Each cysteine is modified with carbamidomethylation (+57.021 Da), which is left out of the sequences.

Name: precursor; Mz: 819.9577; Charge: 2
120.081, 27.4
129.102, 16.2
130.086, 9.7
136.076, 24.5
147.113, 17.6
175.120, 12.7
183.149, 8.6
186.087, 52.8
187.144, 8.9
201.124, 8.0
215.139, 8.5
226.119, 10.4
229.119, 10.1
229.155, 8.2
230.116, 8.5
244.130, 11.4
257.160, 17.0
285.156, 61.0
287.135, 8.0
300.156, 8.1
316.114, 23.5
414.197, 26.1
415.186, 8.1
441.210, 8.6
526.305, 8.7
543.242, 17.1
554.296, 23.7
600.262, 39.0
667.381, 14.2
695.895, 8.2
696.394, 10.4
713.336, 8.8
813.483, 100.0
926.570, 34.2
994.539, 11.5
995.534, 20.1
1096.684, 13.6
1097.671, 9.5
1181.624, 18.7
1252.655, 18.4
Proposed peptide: (carb)-AAVEEGILPGGGTALIK (prob. 90%)
Molecular formula: C72H123N19O24
Mass error: +1.2 ppm
Intensity explained: 63%
Bonds covered: 8 of 16
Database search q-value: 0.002
Precursor neutral mass: 1637.901 Da
Identified fragments:
- y1-H2O, 129.102
- y1-NH3, 130.086
- y1, 147.113
- b2, 186.087
- int VE-CO, 201.124
- int VE, 229.119
- int GTA, 230.116
- a3, 257.160
- b3, 285.156
- int GGTA, 287.135
- int AVE, 300.156
- int EEG, 316.114
- b4, 414.197
- int PGGGTA, 441.210
- b5, 543.242
- b6, 600.262
- y9, 813.483
- y10, 926.570
- y12, 1096.684

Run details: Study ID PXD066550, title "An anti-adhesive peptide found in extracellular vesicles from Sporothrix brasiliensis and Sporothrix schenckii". Sample organism: Sporothrix sp. Digestion protease: trypsin. The peptide ions were fragmented by HCD; the mass spectrometer was Orbitrap Exploris 480.